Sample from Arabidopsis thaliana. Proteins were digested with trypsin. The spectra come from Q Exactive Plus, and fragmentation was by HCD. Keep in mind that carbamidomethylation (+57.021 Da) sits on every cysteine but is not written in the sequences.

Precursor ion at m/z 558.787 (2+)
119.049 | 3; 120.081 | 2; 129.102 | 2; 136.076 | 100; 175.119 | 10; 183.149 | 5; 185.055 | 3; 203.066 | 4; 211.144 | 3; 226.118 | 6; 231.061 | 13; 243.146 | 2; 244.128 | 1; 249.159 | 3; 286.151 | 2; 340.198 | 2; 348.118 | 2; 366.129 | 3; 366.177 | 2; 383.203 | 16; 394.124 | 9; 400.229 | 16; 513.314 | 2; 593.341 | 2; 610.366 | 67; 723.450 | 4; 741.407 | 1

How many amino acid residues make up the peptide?
Residue count: 9.

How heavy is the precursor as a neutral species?
1115.559 Da [(m/z − 1.00728) × 2].

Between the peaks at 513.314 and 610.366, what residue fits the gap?
Taking the difference yields 97.052, in agreement with proline (P), residue mass 97.053.

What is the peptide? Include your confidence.
DDYIPIPQR - firm, 99%

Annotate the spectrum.
immonium Y at 136.076 | y1 at 175.119 | IP-CO internal at 183.149 | a2 at 203.066 | IP internal at 211.144 | PQ internal at 226.118 | b2 at 231.061 | y2-NH3 at 286.151 | a3 at 366.129 | y3-NH3 at 383.203 | b3 at 394.124 | y3 at 400.229 | y4 at 513.314 | y5-NH3 at 593.341 | y5 at 610.366 | y6 at 723.450